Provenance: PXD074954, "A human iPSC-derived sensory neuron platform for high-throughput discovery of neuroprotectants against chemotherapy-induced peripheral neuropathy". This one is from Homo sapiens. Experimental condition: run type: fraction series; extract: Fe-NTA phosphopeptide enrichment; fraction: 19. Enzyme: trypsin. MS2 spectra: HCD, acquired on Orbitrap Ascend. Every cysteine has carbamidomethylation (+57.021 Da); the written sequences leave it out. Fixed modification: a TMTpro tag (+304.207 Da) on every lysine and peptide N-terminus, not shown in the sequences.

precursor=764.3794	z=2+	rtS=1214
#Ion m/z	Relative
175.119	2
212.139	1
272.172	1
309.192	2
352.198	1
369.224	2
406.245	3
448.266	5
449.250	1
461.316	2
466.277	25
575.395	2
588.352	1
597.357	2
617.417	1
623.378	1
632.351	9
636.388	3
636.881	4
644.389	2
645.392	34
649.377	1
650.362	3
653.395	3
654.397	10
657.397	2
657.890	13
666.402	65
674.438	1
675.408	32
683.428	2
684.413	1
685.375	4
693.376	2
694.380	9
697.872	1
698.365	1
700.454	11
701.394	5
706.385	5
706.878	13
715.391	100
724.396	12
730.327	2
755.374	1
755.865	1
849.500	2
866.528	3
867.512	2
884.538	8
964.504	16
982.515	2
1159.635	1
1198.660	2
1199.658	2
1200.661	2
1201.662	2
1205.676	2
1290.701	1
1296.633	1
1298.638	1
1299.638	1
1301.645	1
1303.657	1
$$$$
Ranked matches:
- RRT[Phospho]PS[Phospho]PPPR	0.99
Calculated monoisotopic mass: 1526.7445 Da
Bonds covered: 7 of 8
Explained peaks: {"y1": 175.12, "y2": 272.17, "y3": 369.22, "y4": 466.28, "y6": 730.33, "b1": 461.32, "b2": 617.42, "y3-NH3": 352.20, "y4-H2O": 448.27, "y4-NH3": 449.25, "y6-H3PO4": 632.35, "b3-H3PO4": 700.45, "b5-H3PO4": 964.50, "precursor-H3PO4++": 715.39, "precursor-H2O++": 755.37, "precursor-NH3++": 755.87}